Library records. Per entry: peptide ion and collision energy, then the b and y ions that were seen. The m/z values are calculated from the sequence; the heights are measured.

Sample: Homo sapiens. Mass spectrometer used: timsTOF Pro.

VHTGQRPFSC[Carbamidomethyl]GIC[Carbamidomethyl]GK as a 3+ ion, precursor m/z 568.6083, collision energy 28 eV
237.135: 9 "b2"
338.182: 80 "b3"
340.185: 33 "b6^2"
364.165: 16 "y3"
462.246: 48 "b8^2"
477.249: 36 "y4"
534.270: 37 "y5"
591.281: 42 "y10^2"
614.288: 58 "b11^2"
655.311: 47 "y11^2"
670.830: 69 "b12^2"
683.821: 50 "y12^2"
694.301: 30 "y6"
734.345: 100 "y13^2"
779.356: 39 "b14^2"
781.333: 51 "y7"
1025.454: 34 "y9"
1227.569: 50 "b11"

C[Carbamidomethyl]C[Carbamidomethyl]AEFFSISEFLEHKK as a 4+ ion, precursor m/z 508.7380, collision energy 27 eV
321.069: 42 "b2"
392.106: 100 "b3"
509.272: 96 "y8^2"
521.148: 53 "b4"
541.309: 49 "y4"
609.330: 93 "y10^2"
654.393: 74 "y5"
668.217: 58 "b5"
801.462: 61 "y6"
930.504: 80 "y7"

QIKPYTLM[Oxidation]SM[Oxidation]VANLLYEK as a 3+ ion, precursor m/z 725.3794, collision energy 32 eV
439.219: 11 "y3"
496.268: 63 "b8^2"
552.303: 81 "y4"
592.305: 69 "y10^2"
665.387: 40 "y5"
779.430: 61 "y6"
844.493: 23 "b7"
850.467: 25 "y7"
966.994: 100 "y16^2"
1183.603: 11 "y10"

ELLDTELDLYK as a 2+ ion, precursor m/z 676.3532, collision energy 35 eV
243.134: 71 "b2"
310.176: 40 "y2"
423.260: 61 "y3"
471.245: 31 "b4"
538.287: 35 "y4"
572.293: 45 "b5"
651.371: 17 "y5"
701.335: 14 "b6"
780.414: 32 "y6"
881.461: 30 "y7"
929.446: 7 "b8"
996.488: 100 "y8"
1109.573: 33 "y9"
1222.656: 7 "y10"

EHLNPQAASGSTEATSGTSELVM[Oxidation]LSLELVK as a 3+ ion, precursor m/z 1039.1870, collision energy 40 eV
246.181: 51 "y2"
359.265: 40 "y3"
380.193: 55 "b3"
431.214: 29 "b8^2"
474.775: 23 "y8^2"
488.308: 50 "y4"
494.236: 77 "b4"
524.310: 46 "y9^2"
580.852: 21 "y10^2"
591.289: 28 "b5"
601.392: 51 "y5"
645.373: 46 "y11^2"
661.802: 61 "b13^2"
688.424: 100 "y6"
688.889: 30 "y12^2"
697.321: 31 "b14^2"
719.347: 15 "b6"
739.413: 34 "y13^2"
747.845: 49 "b15^2"
790.384: 31 "b7"
791.361: 53 "b16^2"
801.508: 18 "y7"
811.440: 43 "y15^2"
819.871: 37 "b17^2"
861.421: 26 "b8"
870.395: 41 "b18^2"
897.482: 33 "y17^2"
913.911: 31 "b19^2"
948.453: 26 "b9"
948.543: 30 "y8"
978.432: 33 "b20^2"
1005.475: 27 "b10"
1012.527: 16 "y19^2"
1034.974: 48 "b21^2"
1047.612: 42 "y9"
1056.043: 36 "y20^2"
1084.509: 35 "b22^2"
1084.554: 34 "y21^2"
1092.507: 13 "b11"
1128.070: 33 "y22^2"
1158.026: 43 "b23^2"
1160.696: 32 "y10"
1163.588: 13 "y23^2"
1214.568: 47 "b24^2"
1258.084: 31 "b25^2"
1289.739: 13 "y11"
1311.663: 26 "y26^2"
1314.626: 28 "b26^2"
1322.597: 15 "b13"
1376.771: 23 "y12"
1379.148: 23 "b27^2"
1393.634: 6 "b14"
1477.818: 13 "y13"
1485.224: 6 "b29^2"
1494.682: 13 "b15"
1534.840: 20 "y14"
1621.872: 12 "y15"

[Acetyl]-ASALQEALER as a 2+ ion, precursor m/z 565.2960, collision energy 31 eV
272.124: 78 "b3"
304.162: 66 "y2"
385.208: 19 "b4"
417.246: 45 "y3"
488.283: 72 "y4"
513.267: 30 "b5"
617.325: 100 "y5"
642.309: 7 "b6"
713.346: 45 "b7"
745.384: 90 "y6"
858.468: 76 "y7"
929.505: 41 "y8"
955.473: 17 "b9"
1016.537: 52 "y9"

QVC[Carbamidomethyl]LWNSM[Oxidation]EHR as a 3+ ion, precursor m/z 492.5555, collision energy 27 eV
228.134: 29 "b2"
312.178: 61 "y2"
388.165: 31 "b3"
395.169: 58 "y6^2"
441.220: 27 "y3"
488.209: 32 "y7^2"
501.249: 28 "b4"
544.751: 33 "y8^2"
588.256: 49 "y4"
624.766: 53 "y9^2"
675.288: 55 "y5"
789.331: 100 "y6"
975.410: 29 "y7"